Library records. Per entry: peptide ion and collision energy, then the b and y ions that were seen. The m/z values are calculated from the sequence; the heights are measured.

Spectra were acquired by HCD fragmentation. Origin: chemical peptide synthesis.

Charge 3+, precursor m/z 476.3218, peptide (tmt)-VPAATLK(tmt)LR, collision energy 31
175.119 210 y1
288.203 20 y2
329.239 340 b1
379.776 20 y4²⁺
430.300 10 y5²⁺
465.819 10 y6²⁺
497.328 70 b3
501.337 10 y7²⁺
549.863 999 y8²⁺
568.366 80 b4
570.381 240 b7²⁺
626.923 190 b8²⁺
645.461 10 y3
669.413 60 b5
859.593 10 y5
930.630 10 y6
1098.720 30 y8

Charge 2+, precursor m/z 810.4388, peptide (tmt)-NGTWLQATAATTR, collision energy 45
175.119 689 y1
276.167 150 y2
344.213 490 b1
377.214 70 y3
401.235 460 b2
448.251 80 y4
502.282 939 b3
519.289 120 y5
620.336 60 y6
688.362 999 b4
691.373 90 y7
819.432 80 y8
929.504 160 b6
932.516 60 y9
1000.541 40 b7
1101.589 20 b8
1118.595 30 y10
1276.664 10 y12

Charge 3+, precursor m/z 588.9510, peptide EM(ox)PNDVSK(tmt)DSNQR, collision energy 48
175.119 509 y1
277.085 120 b2
303.178 120 y2
417.220 70 y3
488.772 60 y6²⁺
504.252 999 y4
532.288 280 y7²⁺
581.823 290 y8²⁺
619.279 120 y5
639.336 120 y9²⁺
696.357 100 y10²⁺
744.884 70 y11²⁺
1063.569 40 y7

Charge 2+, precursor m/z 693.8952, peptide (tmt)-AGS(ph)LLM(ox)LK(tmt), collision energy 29
301.207 260 b1
358.229 180 b2
376.276 480 y1
489.360 340 y2
525.227 100 b3
636.395 999 y3
638.311 30 b4
749.479 160 y4
751.395 210 b5
862.563 260 y5
898.431 90 b6
1011.515 70 b7

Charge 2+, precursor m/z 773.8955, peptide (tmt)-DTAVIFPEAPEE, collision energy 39
148.060 20 y1
277.103 80 y2
345.197 150 b1
374.156 569 y3
445.193 90 y4
446.245 120 b2
517.282 559 b3
616.350 999 b4
671.288 20 y6
729.434 669 b5
876.503 250 b6
1102.598 40 b8

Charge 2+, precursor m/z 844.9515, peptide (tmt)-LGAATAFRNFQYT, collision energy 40
120.066 70 y1
283.129 140 y2
343.254 779 b1
400.276 609 b2
471.313 679 b3
509.306 260 b8²⁺
542.350 609 b4
566.327 90 b9²⁺
574.280 60 y9²⁺
639.861 110 b10²⁺
643.398 799 b5
703.891 230 b11²⁺
714.435 999 b6
828.400 70 y6
861.503 340 b7
975.468 70 y7
1046.505 140 y8
1147.553 100 y9
1218.590 130 y10
1289.627 60 y11
1346.649 410 y12